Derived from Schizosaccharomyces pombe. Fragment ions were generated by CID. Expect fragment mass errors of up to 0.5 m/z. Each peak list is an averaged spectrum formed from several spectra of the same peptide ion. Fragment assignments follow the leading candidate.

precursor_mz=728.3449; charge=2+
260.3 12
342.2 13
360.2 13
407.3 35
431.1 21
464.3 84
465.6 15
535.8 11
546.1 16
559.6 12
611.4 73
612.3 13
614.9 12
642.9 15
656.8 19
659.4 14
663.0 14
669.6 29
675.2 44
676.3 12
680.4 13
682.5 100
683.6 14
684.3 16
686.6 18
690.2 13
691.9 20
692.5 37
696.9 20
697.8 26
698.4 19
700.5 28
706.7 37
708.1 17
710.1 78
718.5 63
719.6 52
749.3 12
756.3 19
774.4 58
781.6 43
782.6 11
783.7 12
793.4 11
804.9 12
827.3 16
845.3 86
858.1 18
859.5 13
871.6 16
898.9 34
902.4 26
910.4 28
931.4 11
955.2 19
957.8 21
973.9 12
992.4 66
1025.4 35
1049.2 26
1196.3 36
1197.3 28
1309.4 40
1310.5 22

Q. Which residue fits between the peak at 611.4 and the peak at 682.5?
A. The observed gap, 71.1, agrees with the residue mass of alanine (A), 71.0.

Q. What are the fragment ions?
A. 260.3 (y2), 407.3 (y3), 464.3 (y4), 611.4 (y5), 682.5 (y6), 781.6 (y7), 910.4 (y8), 1025.4 (y9), 360.2 (b3), 431.1 (b4), 546.1 (b5), 675.2 (b6), 774.4 (b7), 845.3 (b8), 992.4 (b9), 1049.2 (b10), 1196.3 (b11), 1309.4 (b12), 756.3 (b7-H2O), 827.3 (b8-H2O), 612.3 (y5 13C), 676.3 (b6 13C), 683.6 (y6 13C), 782.6 (y7 13C), 1197.3 (b11 13C), 1310.5 (b12 13C)

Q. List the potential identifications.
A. Q[Gln->pyro-Glu]M[Oxidation]TADEVAFGFIK (0.99)

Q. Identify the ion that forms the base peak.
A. Peak m/z 682.5 -> y6: the last 6 residues (AFGFIK), charge 1+.